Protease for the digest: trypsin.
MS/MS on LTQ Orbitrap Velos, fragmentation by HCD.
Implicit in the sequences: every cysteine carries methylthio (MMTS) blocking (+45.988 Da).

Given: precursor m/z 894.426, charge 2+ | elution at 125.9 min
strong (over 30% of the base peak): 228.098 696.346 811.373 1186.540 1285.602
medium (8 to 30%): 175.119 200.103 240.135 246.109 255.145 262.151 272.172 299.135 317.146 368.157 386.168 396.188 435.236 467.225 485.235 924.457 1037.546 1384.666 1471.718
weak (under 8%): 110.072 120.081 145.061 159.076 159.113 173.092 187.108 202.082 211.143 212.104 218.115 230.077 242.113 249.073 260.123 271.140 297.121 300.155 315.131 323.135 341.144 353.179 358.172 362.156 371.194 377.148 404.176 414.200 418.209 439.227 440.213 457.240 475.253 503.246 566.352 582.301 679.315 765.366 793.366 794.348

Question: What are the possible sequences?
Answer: SGTASVVCLLN(+0.98)NFYPR
How sure: 99%

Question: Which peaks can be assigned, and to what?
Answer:
Imm-F: 120.08
b2: 145.06
internal-GT: 159.08
internal-SV-CO: 159.11
internal-TA: 173.09
y1: 175.12
internal-SV: 187.11
internal-N(+0.98)N-CO: 202.08
a3: 218.12
b3-H2O: 228.10
internal-N(+0.98)N: 230.08
internal-TAS-H2O: 242.11
b3: 246.11
internal-VC: 249.07
y2-NH3: 255.15
internal-TAS: 260.12
y2: 272.17
b4-H2O: 299.14
b4: 317.15
internal-VCL: 362.16
internal-N(+0.98)NF: 377.15
b5-H2O: 386.17
b5: 404.18
y3-NH3: 418.21
y3: 435.24
a6: 475.25
b6-H2O: 485.24
b6: 503.25
y4: 582.30
y5-NH3: 679.32
y5: 696.35
y6-NH3: 794.35
y6: 811.37
y7: 924.46
y8: 1037.55
y9: 1186.54
y10: 1285.60
y11: 1384.67
y12: 1471.72

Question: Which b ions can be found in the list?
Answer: b2, b3, b4, b5 and b6.